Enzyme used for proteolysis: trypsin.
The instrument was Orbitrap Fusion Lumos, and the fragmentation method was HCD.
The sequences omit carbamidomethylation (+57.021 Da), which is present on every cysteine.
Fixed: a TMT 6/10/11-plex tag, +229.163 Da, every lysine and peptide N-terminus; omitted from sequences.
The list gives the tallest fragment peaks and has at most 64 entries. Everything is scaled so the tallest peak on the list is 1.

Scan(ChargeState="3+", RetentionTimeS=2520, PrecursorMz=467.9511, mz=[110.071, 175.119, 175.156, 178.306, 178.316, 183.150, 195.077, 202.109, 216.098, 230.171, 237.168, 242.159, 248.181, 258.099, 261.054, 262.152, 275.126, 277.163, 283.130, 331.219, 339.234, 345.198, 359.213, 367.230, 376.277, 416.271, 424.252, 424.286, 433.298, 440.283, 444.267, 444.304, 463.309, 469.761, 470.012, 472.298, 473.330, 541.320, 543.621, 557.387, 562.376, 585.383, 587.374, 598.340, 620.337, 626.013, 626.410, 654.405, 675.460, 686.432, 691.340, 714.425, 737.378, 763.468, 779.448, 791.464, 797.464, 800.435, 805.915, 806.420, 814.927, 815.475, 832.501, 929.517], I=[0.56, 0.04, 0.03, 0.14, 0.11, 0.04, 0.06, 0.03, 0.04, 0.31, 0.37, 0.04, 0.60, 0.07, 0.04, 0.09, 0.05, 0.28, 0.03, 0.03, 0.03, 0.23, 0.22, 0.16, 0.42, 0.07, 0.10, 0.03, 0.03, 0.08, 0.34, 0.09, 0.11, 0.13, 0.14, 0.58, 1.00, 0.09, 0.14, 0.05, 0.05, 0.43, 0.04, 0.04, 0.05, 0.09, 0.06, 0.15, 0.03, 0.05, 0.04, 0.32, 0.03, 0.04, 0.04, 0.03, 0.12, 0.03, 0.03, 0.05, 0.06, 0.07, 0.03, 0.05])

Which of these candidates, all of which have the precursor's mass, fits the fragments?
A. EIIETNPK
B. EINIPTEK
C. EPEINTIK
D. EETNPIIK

It is A, EIIETNPK. A count of matched b and y ions gives 10 for A, 3 for B, 2 for C and 2 for D.

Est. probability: 0.99
Peak labels:
216.098 → internal-TN
230.171 → cleaved tag
237.168 → y2(2+)
331.219 → a1
359.213 → b1
376.277 → y1
444.304 → a2
472.298 → b2
473.330 → y2
557.387 → a3
585.383 → b3
587.374 → y3
686.432 → a4
714.425 → b4
797.464 → b5-18
800.435 → y5-17
815.475 → b5
929.517 → b6